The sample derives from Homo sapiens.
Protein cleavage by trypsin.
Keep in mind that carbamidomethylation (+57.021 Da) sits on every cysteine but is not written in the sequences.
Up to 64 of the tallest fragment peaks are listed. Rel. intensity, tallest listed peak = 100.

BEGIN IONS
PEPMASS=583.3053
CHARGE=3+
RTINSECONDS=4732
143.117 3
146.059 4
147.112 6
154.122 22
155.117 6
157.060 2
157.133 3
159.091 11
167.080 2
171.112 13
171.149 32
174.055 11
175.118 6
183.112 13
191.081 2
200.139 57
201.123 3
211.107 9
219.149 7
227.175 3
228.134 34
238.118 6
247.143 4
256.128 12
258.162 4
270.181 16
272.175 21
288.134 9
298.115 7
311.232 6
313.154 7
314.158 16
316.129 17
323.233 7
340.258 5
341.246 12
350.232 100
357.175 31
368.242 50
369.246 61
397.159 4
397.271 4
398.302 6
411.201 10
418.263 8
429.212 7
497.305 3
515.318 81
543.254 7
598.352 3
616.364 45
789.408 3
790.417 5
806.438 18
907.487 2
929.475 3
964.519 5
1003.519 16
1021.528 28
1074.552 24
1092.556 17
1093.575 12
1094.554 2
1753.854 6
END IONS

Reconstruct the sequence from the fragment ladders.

Precursor m/z 583.3053, charge 3+, neutral mass 1746.894 Da.

y series, C-terminal end first, starting from the mass of water plus a proton (19.018):
y1 147.112: +128.094 = K
y? 418.263: +271.151 = a stretch of undetermined residues
y? 515.318: +97.055 = P
y? 616.364: +101.046 = T
y? 806.438: +190.074 = W(+3.99)
y? 907.487: +101.049 = T
y? 1021.528: +114.041 = perhaps N, or G + G
y? 1092.556: +71.028 = A
What remains between the final y ion and the whole peptide (MH+)? 655.35 = a stretch of undetermined residues

b series from the N-terminal end, starting value H+ (1.007):
b2 228.134: +227.127 = tentatively A + R, or L/I + N, or Q + V, order unknown
b3 357.175: +129.041 = E
b4 543.254: +186.079 = W

Given the precursor mass, the b ion at 543.254 and the y ion at 1092.556 break bonds that are 113.10 apart: L/I

Putting the steps together: [227.127]EWLA[114.041]TW[+3.9949]TP[271.151]K. This is not a full sequence. L stands for leucine or isoleucine, which have the same mass.

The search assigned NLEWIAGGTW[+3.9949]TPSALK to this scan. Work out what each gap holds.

NL accounts for the 227.127 gap (calc. 227.127).
GG accounts for the 114.041 gap (calc. 114.043).
SAL accounts for the 271.151 gap (calc. 271.153).
The whole peptide comes to 1746.894 Da, against 1746.894 measured.

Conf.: fairly high
Fragment assignments:
515.32  y5+
200.14  a2+
616.36  y6+
228.13  b2+
357.18  b3+
1021.53  y10+
1074.55  y11-H2O+
806.44  y7+
316.13  int EW
1092.56  y11+
1003.52  y10-H2O+
256.13  int PSA
159.09  immonium W
411.20  int LEW-H2O
288.13  int EW-CO
211.11  b2-NH3+
418.26  y4+
543.25  b4+
298.12  int EW-H2O
429.21  int LEW
147.11  y1+
238.12  int PSA-H2O
258.16  y5++
789.41  y7-NH3+
497.31  y5-H2O+
201.12  y4-NH3++
598.35  y6-H2O+
907.49  y8+